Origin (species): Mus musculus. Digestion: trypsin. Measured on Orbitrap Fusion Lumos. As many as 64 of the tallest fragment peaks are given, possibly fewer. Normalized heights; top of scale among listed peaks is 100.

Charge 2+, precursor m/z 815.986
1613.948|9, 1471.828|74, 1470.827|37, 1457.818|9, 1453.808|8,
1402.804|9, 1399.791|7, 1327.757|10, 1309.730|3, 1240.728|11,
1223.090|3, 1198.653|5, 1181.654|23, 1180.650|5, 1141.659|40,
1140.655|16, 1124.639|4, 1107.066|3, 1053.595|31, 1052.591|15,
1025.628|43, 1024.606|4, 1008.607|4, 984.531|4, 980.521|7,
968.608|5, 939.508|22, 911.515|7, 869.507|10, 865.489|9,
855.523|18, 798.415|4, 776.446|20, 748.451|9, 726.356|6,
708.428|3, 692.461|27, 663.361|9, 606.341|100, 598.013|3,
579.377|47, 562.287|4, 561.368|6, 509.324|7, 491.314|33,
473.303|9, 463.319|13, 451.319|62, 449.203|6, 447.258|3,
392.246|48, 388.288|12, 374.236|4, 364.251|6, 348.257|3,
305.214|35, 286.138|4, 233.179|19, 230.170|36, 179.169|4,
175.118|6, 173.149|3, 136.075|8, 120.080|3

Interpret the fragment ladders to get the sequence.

Precursor record: m/z 815.986 | charge 2+ | neutral mass 1629.957 Da.

y series, read from the C-terminus, beginning at water plus a proton (19.018):
y1 451.319: +432.301 = K(+304.21)
y2 579.377: +128.058 = Q
y3 692.461: +113.084 = L/I
y4 855.523: +163.062 = Y
y5 968.608: +113.085 = L/I
y6 1025.628: +57.020 = G
y7 1140.655: +115.027 = a mass that would fit D
Intact peptide (MH+) less the final y ion: 490.31 = a gap that fits S + V, after taking off the terminal +304.21 (order open)

The b-ion series, read from the N-terminus, with a start of 1.007 (one proton):
b1 392.246: +391.239 = S with the terminal +304.21
b2 491.314: +99.068 = V
b3 606.341: +115.027 = a mass that would fit D
b4 663.361: +57.020 = G
b5 776.446: +113.085 = L/I
b6 939.508: +163.062 = Y
b7 1052.591: +113.083 = L/I
b8 1180.650: +128.059 = Q
Difference between MH+ less water and the last b ion: 432.30 = K(+304.21)

That gives (tmtpro)-SV{115.027}GLYLQK(tmtpro); these steps do not settle the rest. Mass does not tell L from I, so L stands for either.

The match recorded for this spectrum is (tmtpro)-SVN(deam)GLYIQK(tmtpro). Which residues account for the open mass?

N(deam) weighs 115.027, for the gap of 115.027.
Calculated mass 1629.959 Da; observed 1629.957 Da.

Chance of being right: 99%
Identified fragments:
mz,ion
136.075,Imm-Y
286.138,int(N(deam)GL)
305.214,intact tag
364.251,a1
392.246,b1
447.258,int(GLYI)
449.203,int(N(deam)GLY)
451.319,y1
463.319,a2
473.303,b2-H2O
491.314,b2
561.368,y2-H2O
579.377,y2
606.341,b3
663.361,b4
692.461,y3
748.451,a5
776.446,b5
855.523,y4
911.515,a6
939.508,b6
968.608,y5
1008.607,y6-NH3
1025.628,y6
1052.591,b7
1140.655,y7
1180.650,b8